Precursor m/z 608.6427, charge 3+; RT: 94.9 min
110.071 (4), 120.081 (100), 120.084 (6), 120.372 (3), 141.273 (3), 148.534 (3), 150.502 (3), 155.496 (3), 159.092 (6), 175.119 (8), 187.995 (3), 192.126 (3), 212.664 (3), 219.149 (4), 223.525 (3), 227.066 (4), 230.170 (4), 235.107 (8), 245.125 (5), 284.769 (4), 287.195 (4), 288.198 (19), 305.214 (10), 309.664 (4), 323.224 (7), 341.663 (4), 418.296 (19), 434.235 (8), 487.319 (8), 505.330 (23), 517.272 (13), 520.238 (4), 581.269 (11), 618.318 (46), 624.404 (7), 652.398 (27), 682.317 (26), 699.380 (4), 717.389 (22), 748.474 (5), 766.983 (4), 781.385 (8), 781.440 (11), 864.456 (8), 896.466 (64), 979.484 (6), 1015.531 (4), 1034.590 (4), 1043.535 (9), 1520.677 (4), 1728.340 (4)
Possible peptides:
* (tmtpro)-LSFEDFVTM(ox)TASR: very strong, 99%
Chemical formula: C74[13C]7H127N17[15N]2O26S
Matched intensity: 79%
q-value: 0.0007
Organism: Homo sapiens
Precursor neutral mass: 1822.906 Da
Residues the ladder does not order: T10-S12
Labelled peaks:
F immonium	120.081
b5	896.466
y6-CH4SO	618.318
b3	652.398
y6	682.317
b2	505.330
y7-CH4SO	717.389
b1	418.296
y5-CH4SO	517.272
y5	581.269
b4	781.440
tag ion	305.214
b6	1043.535
internal SF	235.107
y1	175.119
b2-H2O	487.319
y8-CH4SO	864.456
y4	434.235
y7	781.385
a3	624.404
y9-CH4SO	979.484
y2-NH3	245.125
y6^2	341.663
y6-CH4SO^2	309.664

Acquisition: The sample was sourced from Homo sapiens. Peptides were generated by digestion with trypsin. Run on Orbitrap Exploris 480, fragmented with HCD.